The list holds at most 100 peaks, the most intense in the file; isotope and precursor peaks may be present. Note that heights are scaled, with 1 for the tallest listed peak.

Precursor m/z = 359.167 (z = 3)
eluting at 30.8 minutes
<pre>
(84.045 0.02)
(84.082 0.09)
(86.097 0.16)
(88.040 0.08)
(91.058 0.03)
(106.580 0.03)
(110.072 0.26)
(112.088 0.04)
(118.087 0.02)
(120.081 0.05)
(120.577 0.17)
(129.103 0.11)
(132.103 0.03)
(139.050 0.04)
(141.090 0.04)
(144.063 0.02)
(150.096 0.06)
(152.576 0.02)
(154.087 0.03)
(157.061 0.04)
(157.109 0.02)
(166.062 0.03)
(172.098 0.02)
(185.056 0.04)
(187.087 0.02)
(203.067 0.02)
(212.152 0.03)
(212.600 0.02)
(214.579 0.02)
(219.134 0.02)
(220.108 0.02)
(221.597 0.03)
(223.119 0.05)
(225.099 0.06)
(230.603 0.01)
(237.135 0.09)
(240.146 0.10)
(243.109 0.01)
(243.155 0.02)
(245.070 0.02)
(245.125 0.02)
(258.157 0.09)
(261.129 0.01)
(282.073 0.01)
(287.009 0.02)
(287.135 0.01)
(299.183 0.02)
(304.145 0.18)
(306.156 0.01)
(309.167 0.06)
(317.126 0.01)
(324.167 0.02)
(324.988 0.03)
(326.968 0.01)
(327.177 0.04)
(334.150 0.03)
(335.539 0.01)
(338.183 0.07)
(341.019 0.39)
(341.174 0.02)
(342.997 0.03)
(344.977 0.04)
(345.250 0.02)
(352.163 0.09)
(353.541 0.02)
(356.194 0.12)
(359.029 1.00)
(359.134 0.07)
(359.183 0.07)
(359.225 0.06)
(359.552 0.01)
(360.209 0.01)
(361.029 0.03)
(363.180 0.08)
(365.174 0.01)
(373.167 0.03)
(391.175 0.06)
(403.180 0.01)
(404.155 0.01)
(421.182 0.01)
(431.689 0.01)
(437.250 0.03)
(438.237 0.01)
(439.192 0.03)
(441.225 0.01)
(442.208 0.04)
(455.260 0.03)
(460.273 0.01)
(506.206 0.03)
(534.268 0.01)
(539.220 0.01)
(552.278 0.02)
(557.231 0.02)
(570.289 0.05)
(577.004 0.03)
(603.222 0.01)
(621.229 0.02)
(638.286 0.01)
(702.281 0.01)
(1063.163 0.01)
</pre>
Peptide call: RM(+15.99)SDDVHSL
Match probability: 0.99
Modifications: oxidation on M2
Molecular formula: C42H70N14O17S
Calculated monoisotopic mass: 1074.4764 Da
Share of listed intensity explained: 33%
Bonds covered: 7 of 8
Measured neutral mass: 1074.479 Da
Residues the ladder does not order: R1-M2
Peak annotations: 86.097 is imm(L/I) | 88.040 is imm(D) | 110.072 is imm(H) | 112.088 is imm(R-NH3) | 132.103 is y1 | 144.063 is b2-NH3++ | 152.576 is b2++ | 187.087 is b3-H2O++ | 219.134 is y2 | 240.146 is b2-CH4SO | 304.145 is b2 | 306.156 is internal VHS-H2O | 324.167 is internal VHS | 327.177 is b3-CH4SO | 338.183 is y3-H2O | 352.163 is internal DVH | 356.194 is y3 | 363.180 is a3 | 373.167 is b3-H2O | 391.175 is b3 | 437.250 is y4-H2O | 439.192 is internal DVHS | 442.208 is b4-CH4SO | 455.260 is y4 | 506.206 is b4 | 552.278 is y5-H2O | 557.231 is b5-CH4SO | 570.289 is y5 | 603.222 is b5-H2O | 621.229 is b5 | 702.281 is b6-H2O

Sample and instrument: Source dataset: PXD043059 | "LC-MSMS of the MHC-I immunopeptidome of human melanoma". The sample derives from Homo sapiens. Experimental condition: extract: MHC class I immunoprecipitated peptides. Proteolytic digestion was not part of the sample preparation. Spectrometer: orbitrap.